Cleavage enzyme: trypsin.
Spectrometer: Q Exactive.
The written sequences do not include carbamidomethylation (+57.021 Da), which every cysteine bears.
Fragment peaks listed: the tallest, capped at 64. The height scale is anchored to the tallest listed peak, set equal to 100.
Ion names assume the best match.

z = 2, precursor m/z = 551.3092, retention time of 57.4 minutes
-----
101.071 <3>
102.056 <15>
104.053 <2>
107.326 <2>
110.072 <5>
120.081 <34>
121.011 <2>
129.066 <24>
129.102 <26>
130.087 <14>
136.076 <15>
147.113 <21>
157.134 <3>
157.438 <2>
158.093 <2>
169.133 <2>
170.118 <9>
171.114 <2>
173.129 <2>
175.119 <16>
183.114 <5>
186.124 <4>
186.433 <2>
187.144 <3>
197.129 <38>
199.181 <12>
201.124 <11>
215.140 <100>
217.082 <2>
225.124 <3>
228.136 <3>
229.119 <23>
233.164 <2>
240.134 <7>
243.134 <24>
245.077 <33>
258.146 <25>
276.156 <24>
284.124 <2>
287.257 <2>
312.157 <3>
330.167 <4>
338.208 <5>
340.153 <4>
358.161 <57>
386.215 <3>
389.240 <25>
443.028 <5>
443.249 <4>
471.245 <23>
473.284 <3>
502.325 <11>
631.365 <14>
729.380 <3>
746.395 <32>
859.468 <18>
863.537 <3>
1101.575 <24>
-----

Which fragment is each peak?
147.113 (y1+ +K), 276.156 (y2+ +E), 389.240 (y3+ +I), 502.325 (y4+ +L), 631.365 (y5+ +E), 746.395 (y6+ +D), 243.134 (b2+ +EI), 471.245 (b4+ +LD), 129.102 (y1-H2O+), 130.087 (y1-NH3+), 258.146 (y2-H2O+), 225.124 (b2-H2O+), 338.208 (b3-H2O+), 102.056 (a1+), 215.140 (a2+), 443.249 (a4+), 201.124 (internal-LD-CO), 217.082 (internal-DE-CO), 229.119 (internal-LD), 245.077 (internal-DE), 340.153 (internal-LDE-H2O), 358.161 (internal-LDE)

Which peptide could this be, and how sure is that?
EILDELIEK (0.99)

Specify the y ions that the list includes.
y1, y2, y3, y4, y5 and y6.

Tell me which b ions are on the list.
b2 and b4.

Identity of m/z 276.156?
The annotation at m/z 276.156 is y2+, which stands for the last 2 residues (EK), charge 1+.

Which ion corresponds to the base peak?
The ion a2+ gives the peak at m/z 215.140; it corresponds to the first 2 residues (EI), charge 1+, minus CO.